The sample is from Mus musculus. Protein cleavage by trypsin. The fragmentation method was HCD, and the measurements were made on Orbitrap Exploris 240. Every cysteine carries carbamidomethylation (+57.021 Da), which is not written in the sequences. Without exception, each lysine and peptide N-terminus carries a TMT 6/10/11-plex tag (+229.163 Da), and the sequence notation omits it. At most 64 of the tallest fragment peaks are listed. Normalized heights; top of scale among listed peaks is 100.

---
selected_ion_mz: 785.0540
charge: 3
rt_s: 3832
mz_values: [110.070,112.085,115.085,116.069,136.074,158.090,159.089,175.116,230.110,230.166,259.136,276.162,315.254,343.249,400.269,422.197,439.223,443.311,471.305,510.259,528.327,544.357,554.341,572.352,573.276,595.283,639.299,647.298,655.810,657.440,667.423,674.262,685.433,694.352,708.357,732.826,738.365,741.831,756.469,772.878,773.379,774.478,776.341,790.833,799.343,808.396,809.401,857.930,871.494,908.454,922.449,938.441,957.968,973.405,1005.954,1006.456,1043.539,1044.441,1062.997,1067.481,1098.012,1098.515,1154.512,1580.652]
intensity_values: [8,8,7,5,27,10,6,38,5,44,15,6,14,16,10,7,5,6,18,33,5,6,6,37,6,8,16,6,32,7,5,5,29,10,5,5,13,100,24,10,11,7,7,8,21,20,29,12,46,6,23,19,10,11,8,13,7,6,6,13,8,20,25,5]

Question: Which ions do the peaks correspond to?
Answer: 175.116 y1 | 276.162 y2 | 439.223 y3 | 510.259 y4 | 639.299 y5 | 738.365 y6 | 809.401 y7 | 938.441 y8 | 1067.481 y9 | 1154.512 y10 | 655.810 y11^2 | 741.831 y13^2 | 799.343 y14^2 | 1005.954 y19^2 | 343.249 b1 | 400.269 b2 | 471.305 b3 | 572.352 b4 | 685.433 b5 | 756.469 b6 | 871.494 b7 | 1043.539 b9 | 708.357 b12^2 | 772.878 b13^2 | 808.396 b14^2 | 857.930 b15^2 | 922.449 b16^2 | 957.968 b17^2 | 158.090 y1-17 | 259.136 y2-17 | 422.197 y3-17 | 647.298 y11-17^2 | 732.826 y13-18^2 | 1580.652 y14-17 | 790.833 y14-17^2 | 554.341 b4-18 | 667.423 b5-18 | 315.254 a1 | 443.311 a3 | 544.357 a4 | 657.440 a5 | 230.110 int GAT | 112.085 Imm-R-17 | 136.074 Imm-Y | 230.166 intact tag | 773.379 b13^2+i | 1006.456 y19^2+i

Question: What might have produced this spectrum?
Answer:
* LGATLAN(deam)GDRSEEAVEAYTR, secure

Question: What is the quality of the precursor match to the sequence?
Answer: Using the theoretical m/z of 785.0660, one obtains an error of -15.2 ppm.

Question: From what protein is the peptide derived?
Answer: PEX5-related protein (Pex5l, Q8C437), residues 455 to 474.

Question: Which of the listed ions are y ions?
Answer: y1, y2, y3, y4, y5, y6, y7, y8, y9, y10, y11, y13, y14 and y19.